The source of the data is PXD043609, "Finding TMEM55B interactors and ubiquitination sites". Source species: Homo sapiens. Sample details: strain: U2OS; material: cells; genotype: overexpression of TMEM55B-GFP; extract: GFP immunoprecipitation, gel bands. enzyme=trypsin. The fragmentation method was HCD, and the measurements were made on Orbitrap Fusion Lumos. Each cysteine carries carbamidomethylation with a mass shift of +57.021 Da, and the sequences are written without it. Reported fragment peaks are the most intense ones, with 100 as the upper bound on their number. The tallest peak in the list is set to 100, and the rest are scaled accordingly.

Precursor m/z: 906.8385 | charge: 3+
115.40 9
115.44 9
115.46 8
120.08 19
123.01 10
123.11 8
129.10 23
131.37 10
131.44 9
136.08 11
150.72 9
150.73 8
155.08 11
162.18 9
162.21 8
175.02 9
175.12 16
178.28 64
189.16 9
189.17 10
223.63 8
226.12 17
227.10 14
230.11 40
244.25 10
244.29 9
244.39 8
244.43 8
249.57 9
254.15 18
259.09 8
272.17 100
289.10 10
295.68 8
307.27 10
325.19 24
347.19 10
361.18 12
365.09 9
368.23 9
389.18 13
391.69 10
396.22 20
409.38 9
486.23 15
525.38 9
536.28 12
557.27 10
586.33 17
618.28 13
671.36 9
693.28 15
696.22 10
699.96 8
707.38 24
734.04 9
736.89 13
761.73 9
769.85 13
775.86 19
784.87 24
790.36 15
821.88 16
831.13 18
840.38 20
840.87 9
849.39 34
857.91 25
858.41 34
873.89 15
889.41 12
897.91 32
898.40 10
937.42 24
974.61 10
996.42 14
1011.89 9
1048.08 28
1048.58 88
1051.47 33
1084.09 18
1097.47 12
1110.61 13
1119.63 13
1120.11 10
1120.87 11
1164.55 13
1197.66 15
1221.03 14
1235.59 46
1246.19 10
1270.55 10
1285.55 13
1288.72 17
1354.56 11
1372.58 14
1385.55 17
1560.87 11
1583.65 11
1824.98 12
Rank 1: not identified